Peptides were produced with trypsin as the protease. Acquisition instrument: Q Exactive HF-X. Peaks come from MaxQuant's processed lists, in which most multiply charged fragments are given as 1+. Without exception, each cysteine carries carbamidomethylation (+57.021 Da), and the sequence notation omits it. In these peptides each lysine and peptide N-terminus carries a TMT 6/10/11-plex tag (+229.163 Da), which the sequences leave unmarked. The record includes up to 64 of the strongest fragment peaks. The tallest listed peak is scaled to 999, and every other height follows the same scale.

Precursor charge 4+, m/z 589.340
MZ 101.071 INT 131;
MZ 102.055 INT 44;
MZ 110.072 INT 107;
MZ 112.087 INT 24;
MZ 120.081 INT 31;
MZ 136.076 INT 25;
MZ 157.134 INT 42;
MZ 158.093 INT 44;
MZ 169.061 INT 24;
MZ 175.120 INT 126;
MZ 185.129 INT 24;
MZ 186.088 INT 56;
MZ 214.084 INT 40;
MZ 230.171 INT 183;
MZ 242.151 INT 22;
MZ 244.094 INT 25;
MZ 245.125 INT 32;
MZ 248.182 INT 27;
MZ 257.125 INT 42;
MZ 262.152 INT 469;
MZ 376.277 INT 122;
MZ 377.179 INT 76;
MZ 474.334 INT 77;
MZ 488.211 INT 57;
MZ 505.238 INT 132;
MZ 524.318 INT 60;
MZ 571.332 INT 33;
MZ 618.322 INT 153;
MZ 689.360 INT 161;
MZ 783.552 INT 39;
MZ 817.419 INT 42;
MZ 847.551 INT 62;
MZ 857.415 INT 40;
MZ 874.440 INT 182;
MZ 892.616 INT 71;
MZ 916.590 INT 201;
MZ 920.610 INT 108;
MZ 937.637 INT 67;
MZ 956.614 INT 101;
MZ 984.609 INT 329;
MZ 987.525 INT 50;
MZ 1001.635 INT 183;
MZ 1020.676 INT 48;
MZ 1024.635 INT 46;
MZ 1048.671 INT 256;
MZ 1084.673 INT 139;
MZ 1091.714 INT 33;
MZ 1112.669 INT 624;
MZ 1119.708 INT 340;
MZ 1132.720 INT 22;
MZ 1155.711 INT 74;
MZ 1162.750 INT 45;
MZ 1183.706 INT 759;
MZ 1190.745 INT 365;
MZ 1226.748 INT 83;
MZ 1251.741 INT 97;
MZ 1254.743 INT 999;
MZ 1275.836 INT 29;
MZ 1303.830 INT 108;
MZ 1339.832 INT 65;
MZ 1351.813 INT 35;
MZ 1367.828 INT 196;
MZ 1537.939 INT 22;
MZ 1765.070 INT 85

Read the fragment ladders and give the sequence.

The precursor, m/z 589.340 with charge state 4+, has neutral mass 2353.331 Da.

y ions: C-terminus first, starting mass water plus a proton (19.018):
y1 175.120: +156.102 = R
y2 262.152: +87.032 = S
y3 377.179: +115.027 = D
y4 505.238: +128.059 = Q
y5 618.322: +113.084 = L/I
y6 689.360: +71.038 = A
y7 817.419: +128.059 = Q
y8 874.440: +57.021 = G
y9 987.525: +113.085 = L/I
MH+ - last y ion: 1366.81 = a gap, not read here

Reading from the N-terminal end, the b series starts at a proton (1.007):
b 847.551: +846.544 = a gap, not read here
b 984.609: +137.058 = H
b 1112.669: +128.060 = Q
b 1183.706: +71.037 = A
b 1254.743: +71.037 = A
b 1367.828: +113.085 = L/I
b 1537.939: +170.111 = tentatively A + V, or G + L/I, order unknown

These steps get as far as <gap 846.544>HQAALLGQALQDSR, leaving the gaps open. L = Leu or Ile.

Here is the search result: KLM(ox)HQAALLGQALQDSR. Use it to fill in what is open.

Gap 846.544 -> (tmt)-K(tmt)LM(ox) (846.540)
Peptide mass: 2353.331 Da (calculated).

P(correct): 0.99
Fragment annotation:
101.071 → imm Q
110.072 → imm H
112.087 → imm R-NH3
157.134 → internal AL-CO
158.093 → y1-NH3
175.120 → y1
185.129 → internal AL
186.088 → internal GQ
230.171 → whole tag
242.151 → internal LQ
244.094 → internal QD
245.125 → y2-NH3
257.125 → internal GQA
262.152 → y2
377.179 → y3
488.211 → y4-NH3
505.238 → y4
618.322 → y5
689.360 → y6
783.552 → b3-CH4SO
817.419 → y7
847.551 → b3
857.415 → y8-NH3
874.440 → y8
920.610 → b4-CH4SO
956.614 → a4
984.609 → b4
987.525 → y9
1048.671 → b5-CH4SO
1084.673 → a5
1112.669 → b5
1119.708 → b6-CH4SO
1155.711 → a6
1183.706 → b6
1190.745 → b7-CH4SO
1226.748 → a7
1254.743 → b7
1303.830 → b8-CH4SO
1339.832 → a8
1367.828 → b8
1537.939 → b10